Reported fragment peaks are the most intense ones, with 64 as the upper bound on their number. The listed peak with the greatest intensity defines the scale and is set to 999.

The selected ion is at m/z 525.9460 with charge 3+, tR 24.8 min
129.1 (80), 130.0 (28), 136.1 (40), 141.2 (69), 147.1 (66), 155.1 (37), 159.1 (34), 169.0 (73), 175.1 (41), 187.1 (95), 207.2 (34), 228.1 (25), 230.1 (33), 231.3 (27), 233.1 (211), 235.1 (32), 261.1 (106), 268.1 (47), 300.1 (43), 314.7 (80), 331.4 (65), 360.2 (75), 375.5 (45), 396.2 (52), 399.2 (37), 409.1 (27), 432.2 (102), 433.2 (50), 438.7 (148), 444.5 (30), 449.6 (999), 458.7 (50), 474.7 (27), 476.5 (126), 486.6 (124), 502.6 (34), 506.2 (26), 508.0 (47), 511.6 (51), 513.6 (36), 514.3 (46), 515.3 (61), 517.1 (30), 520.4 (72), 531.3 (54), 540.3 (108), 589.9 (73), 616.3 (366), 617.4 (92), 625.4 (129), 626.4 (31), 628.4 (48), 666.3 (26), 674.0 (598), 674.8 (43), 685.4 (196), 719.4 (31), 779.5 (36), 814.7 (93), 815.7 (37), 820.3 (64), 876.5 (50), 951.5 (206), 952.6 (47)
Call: [Carbamyl]-GEPAVKHEGPVTGVR (high)
Chemical formula: C67H110N22O22; Mass error: -0.2 ppm; Matched intensity: 56%; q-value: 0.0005; Source protein: Ribonuclease E (rne, A0AAX3WBP7); Stretches of unproven order: G1-E2, P3-A4, P10-V11, T12-V14
Fragment annotation: 175.1 -> y1; 230.1 -> b2; 314.7 -> y6^2+; 432.2 -> y4; 449.6 -> y13^3+; 476.5 -> y9^2+; 540.3 -> y10^2+; 589.9 -> y11^2+; 616.3 -> y12-H2O^2+; 625.4 -> b6 or y12^2+; 628.4 -> y6; 674.0 -> y13^2+; 685.4 -> y7; 814.7 -> y8; 815.7 -> y8 isotope; 951.5 -> y9; 952.6 -> y9 isotope

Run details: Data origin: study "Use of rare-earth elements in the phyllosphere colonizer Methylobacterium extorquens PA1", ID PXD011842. Species sampled: Methylorubrum extorquens PA1. Sample conditions: strain: PA1; material: bacterial cells. Protease for the digest: trypsin. Instrument and fragmentation method: Orbitrap Fusion, HCD. Fragment masses are of low resolution, good to about 0.5 m/z.